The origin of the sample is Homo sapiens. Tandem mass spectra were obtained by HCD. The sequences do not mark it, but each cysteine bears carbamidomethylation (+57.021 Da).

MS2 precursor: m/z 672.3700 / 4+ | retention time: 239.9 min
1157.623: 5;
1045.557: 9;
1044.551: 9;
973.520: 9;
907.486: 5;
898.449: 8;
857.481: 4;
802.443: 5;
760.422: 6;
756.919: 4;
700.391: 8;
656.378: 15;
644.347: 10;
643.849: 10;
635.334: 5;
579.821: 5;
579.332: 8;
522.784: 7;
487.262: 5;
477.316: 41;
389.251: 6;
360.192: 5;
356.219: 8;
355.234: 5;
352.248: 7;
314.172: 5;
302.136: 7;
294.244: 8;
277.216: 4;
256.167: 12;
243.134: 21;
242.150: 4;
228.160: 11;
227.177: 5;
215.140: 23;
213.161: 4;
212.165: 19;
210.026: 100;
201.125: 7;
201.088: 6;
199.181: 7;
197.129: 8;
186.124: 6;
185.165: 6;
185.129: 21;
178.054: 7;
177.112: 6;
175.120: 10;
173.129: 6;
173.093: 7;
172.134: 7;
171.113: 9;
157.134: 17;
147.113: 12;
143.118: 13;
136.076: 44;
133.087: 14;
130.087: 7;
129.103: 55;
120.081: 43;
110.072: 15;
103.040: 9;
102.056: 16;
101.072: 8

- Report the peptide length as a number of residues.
  25 residues long.

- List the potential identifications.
  #1 LAAVLEYLTAEILELAGNAARDNKK [90%]

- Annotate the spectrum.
  - y1-H2O, 129.103
- immonium Y, 136.076
- b2, 185.129
- a2, 157.134
- immonium E, 102.056
- b3, 256.167
- y1, 147.113
- y12 2+ 13C, 644.347
- y12 2+, 643.849
- y9, 973.520
- y19 2+, 1045.557
- y10, 1044.551
- y13 2+, 700.391
- y11 2+, 579.332
- internal-EIL, 356.219
- y1-NH3, 130.087
- y10 2+, 522.784
- internal-TAE, 302.136
- b7, 760.422
- y3, 389.251
- internal-AEI, 314.172
- y9 2+, 487.262
- y7, 802.443
- y17 2+, 907.486
- y11, 1157.623
- b4, 355.234
- y12-NH3 2+, 635.334
- y14 2+, 756.919
- internal-AAV, 242.150